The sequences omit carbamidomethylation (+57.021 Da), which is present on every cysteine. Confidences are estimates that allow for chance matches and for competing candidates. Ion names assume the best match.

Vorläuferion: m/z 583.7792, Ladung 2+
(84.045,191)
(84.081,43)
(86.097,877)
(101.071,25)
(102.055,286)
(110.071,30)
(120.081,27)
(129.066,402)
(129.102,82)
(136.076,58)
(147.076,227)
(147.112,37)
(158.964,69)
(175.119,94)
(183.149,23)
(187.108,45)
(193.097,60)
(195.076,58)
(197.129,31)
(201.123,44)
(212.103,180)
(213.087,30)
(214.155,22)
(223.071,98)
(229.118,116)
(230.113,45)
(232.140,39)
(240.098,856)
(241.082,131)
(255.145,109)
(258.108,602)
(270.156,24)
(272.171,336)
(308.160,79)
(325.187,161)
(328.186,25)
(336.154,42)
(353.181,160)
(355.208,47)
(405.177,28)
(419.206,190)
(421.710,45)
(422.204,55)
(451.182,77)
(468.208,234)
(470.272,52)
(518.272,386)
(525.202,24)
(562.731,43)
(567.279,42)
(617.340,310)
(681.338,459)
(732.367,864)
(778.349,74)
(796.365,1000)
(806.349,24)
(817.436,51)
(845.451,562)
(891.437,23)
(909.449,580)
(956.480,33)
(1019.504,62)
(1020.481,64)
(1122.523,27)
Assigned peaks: y1 +R = 175.119; y2 +P = 272.171; y3 +M[Oxidation] = 419.206; y5 +VY = 681.338; y6 +D = 796.365; y7 +I = 909.449; b2 +EQ = 258.108; y2-NH3 = 255.145; y3-CH4SO = 355.208; y4-CH4SO = 518.272; y5-CH4SO = 617.340; y6-CH4SO = 732.367; y6-H2O = 778.349; y7-CH4SO = 845.451; y7-H2O = 891.437; y8-H2O = 1019.504; y8-NH3 = 1020.481; b2-H2O = 240.098; b2-NH3 = 241.082; b3-H2O = 353.181; b4-H2O = 468.208; b5-H2O = 567.279; a1 = 102.055; a2 = 230.113; internal ID-CO = 201.123; internal ID = 229.118; internal IDV = 328.186; internal DVYM[Oxidation] = 525.202; imm(E-H2O) = 84.045; imm(L/I) = 86.097; imm(Q) = 101.071; imm(Y) = 136.076
Call: EQIDVYM[Oxidation]PR
Probability: 99%
PTMs: oxidation on M7
Bond coverage: 6 of 8
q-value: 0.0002
Precursor neutral mass: 1165.544 Da
Order not shown by the fragments: E1-Q2, V5-Y6

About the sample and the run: The biological material was derived from Candidatus Nitrosocaldus cavascurensis. Recorded for this sample: material: cell membrane fraction; medium: freshwater medium with 1 mM ammonium chloride and 1 mM pyruvate; setting: bioreactor batch culture at 68 °C, pH 7.0; extract: n-dodecyl-beta-D-maltoside solubilized membrane proteins, blue-native PAGE gel bands. The peptides come from proteins digested with trypsin. Measurements were performed with Q Exactive HF as the instrument. The software merged each recognised isotope cluster into one peak at charge 1.